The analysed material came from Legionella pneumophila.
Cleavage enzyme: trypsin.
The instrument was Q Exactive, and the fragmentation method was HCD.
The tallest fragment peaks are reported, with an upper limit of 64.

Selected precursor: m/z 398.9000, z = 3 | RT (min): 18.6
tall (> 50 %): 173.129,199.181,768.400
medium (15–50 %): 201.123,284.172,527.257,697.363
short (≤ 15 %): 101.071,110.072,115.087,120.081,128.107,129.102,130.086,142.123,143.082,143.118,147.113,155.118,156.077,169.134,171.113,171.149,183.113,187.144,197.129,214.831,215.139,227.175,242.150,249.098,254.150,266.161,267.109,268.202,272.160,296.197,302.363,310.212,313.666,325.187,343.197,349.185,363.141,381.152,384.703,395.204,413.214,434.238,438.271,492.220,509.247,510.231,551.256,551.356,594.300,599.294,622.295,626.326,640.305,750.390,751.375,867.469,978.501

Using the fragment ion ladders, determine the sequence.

Precursor at m/z 398.9000 and 3+, hence neutral mass 1193.678 Da.

y fragments, read from the C-terminus, starting with one water and one proton (19.018):
y1 147.113: +128.095 = K
y2 284.172: +137.059 = H
y3 413.214: +129.042 = E
y4 527.257: +114.043 = N
y5 626.326: +99.069 = V
y6 697.363: +71.037 = A
y7 768.400: +71.037 = A
y8 867.469: +99.069 = V
From the end of the y ladder to the whole peptide (MH+): 327.22 = a gap, not read here

Partial sequence: <327.22>VAAVNEHK.

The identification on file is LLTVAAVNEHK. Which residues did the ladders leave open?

327.22 = LLT (calculated 327.216)
Calculated mass 1193.677 Da; observed 1193.678 Da.

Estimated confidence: very high, 99%
Fragment matches:
imm. H	110.072
internal-AA-CO	115.087
y1-H2O	129.102
y1-NH3	130.086
internal-AA	143.082
internal-VA-CO	143.118
y1	147.113
internal-VA	171.113
internal-TV-CO	173.129
internal-TV-H2O	183.113
internal-LT-CO	187.144
internal-LT-H2O	197.129
a2	199.181
internal-TV	201.123
internal-LT	215.139
b2	227.175
internal-VAA	242.150
internal-EH-H2O	249.098
internal-TVA-H2O	254.150
y2-H2O	266.161
internal-EH	267.109
internal-TVA	272.160
y2	284.172
b3-H2O	310.212
y5 2+	313.666
internal-TVAA	343.197
y6 2+	349.185
internal-NEH-H2O	363.141
internal-NEH	381.152
y7 2+	384.703
y3-H2O	395.204
y3	413.214
y8 2+	434.238
y4-H2O	509.247
y4-NH3	510.231
y4	527.257
b6-H2O	551.356
y5	626.326
y6	697.363
y7-H2O	750.390
y7-NH3	751.375
y7	768.400
y8	867.469